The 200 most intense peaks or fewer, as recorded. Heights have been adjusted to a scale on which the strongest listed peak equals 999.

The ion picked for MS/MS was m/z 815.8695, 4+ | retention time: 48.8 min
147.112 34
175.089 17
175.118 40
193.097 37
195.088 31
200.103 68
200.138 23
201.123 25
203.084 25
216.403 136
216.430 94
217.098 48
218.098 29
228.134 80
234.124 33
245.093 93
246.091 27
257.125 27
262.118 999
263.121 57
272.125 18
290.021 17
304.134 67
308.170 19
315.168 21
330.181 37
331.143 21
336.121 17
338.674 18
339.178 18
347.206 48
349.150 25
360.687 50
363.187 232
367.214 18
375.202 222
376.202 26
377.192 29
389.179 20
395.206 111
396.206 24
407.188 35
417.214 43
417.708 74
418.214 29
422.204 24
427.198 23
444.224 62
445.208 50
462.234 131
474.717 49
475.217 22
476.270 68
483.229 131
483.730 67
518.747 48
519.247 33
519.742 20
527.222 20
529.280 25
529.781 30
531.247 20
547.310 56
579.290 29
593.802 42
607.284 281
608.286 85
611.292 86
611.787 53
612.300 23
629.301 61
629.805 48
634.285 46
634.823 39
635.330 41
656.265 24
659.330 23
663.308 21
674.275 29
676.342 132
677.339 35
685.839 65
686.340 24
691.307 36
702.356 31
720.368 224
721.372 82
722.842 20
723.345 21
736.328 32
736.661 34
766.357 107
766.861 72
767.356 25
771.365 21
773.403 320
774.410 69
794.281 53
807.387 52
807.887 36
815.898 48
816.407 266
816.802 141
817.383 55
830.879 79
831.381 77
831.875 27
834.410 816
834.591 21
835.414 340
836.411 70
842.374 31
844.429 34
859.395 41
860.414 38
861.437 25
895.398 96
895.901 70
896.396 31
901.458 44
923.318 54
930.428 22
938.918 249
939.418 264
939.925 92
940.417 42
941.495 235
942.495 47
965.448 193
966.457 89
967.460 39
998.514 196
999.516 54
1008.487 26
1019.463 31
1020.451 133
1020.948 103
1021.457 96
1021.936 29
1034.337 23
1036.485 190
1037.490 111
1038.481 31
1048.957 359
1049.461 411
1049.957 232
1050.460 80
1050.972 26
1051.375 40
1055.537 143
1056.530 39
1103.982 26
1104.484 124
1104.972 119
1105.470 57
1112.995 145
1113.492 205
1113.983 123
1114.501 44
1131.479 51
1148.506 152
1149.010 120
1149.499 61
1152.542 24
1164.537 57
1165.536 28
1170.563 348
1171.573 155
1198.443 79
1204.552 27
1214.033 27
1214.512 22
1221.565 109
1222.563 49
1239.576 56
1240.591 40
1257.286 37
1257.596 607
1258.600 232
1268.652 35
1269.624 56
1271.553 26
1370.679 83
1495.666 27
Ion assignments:
m/z 175.12: y1
m/z 579.29: y5
m/z 676.34: y6
m/z 338.67: y6(2+)
m/z 844.43: y8
m/z 901.46: y9
m/z 529.28: y10(2+)
m/z 593.80: y11(2+)
m/z 722.84: y13(2+)
m/z 766.36: y14(2+)
m/z 830.88: y15(2+)
m/z 895.40: y16(2+)
m/z 938.92: y17(2+)
m/z 1020.45: y18(2+)
m/z 1048.96: y19(2+)
m/z 1113.00: y20(2+)
m/z 1148.51: y21(2+)
m/z 1214.03: y22(2+)
m/z 195.09: b2
m/z 308.17: b3
m/z 395.21: b4
m/z 607.28: b6
m/z 720.37: b7
m/z 360.69: b7(2+)
m/z 834.41: b8
m/z 417.71: b8(2+)
m/z 965.45: b9
m/z 483.23: b9(2+)
m/z 1036.49: b10
m/z 518.75: b10(2+)
m/z 1164.54: b11
m/z 1221.57: b12
m/z 611.29: b12(2+)
m/z 736.33: b14(2+)
m/z 1103.98: y20-H2O(2+)
m/z 1104.48: y20-NH3(2+)
m/z 377.19: b4-H2O
m/z 702.36: b7-H2O
m/z 474.72: b9-NH3(2+)
m/z 1019.46: b10-NH3
m/z 1204.55: b12-NH3
m/z 1008.49: a10
m/z 175.09: int(MA-CO)
m/z 200.10: int(AQ)
m/z 200.14: int(LN-CO)
m/z 201.12: int(LS)
m/z 203.08: int(MA)
m/z 218.10: int(NM-CO)
m/z 228.13: int(LN)
m/z 246.09: int(NM)
m/z 257.13: int(AQG)
m/z 331.14: int(MAQ)
m/z 349.15: int(QGY)
m/z 396.21: b4 iso1
m/z 475.22: b9-NH3(2+) iso1
m/z 483.73: b9(2+) iso1
m/z 519.25: b10(2+) iso1
m/z 529.78: y10(2+) iso1
m/z 608.29: b6 iso1
m/z 721.37: b7 iso1
m/z 723.35: y13(2+) iso1
m/z 766.86: y14(2+) iso1
m/z 767.36: y14(2+) iso2
m/z 831.38: y15(2+) iso1
m/z 835.41: b8 iso1
m/z 836.41: b8 iso2
m/z 895.90: y16(2+) iso1
m/z 896.40: y16(2+) iso2
m/z 939.42: y17(2+) iso1
m/z 939.93: y17(2+) iso2
m/z 966.46: b9 iso1
m/z 967.46: b9 iso2
m/z 1020.95: y18(2+) iso1
m/z 1021.46: y18(2+) iso2
m/z 1037.49: b10 iso1
m/z 1049.46: y19(2+) iso1
m/z 1049.96: y19(2+) iso2
m/z 1050.46: y19(2+) iso3
m/z 1113.49: y20(2+) iso1
m/z 1149.01: y21(2+) iso1
m/z 1165.54: b11 iso1
m/z 1222.56: b12 iso1
Potential peptides:
1. HGLSPDLNMAQGYSEESEEERGPAPGPSYR (99%)
Modifications: none; Calculated mass: 3259.4476 Da; Intensity explained: 50%; Bonds covered: 22 of 29; Precursor neutral mass: 3259.449 Da; Order not shown by the fragments: H1-G2, P5-D6, P23-A24, G26-Y29

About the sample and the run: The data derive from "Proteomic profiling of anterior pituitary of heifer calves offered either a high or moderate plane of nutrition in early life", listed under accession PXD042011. The sample comes from Bos taurus. The study asks how an enhanced plane of nutrition in early life affects the anterior pituitary proteome of heifer calves. Calves were fed a high or moderate plane of nutrition from 3 to 21 weeks of age. Anterior pituitary tissue was then harvested for label-free proteomics. Conditions of this sample: material: anterior pituitary; time: 21 weeks of age. Digestion protease: trypsin. Recorded with HCD fragmentation (instrument: Q Exactive HF).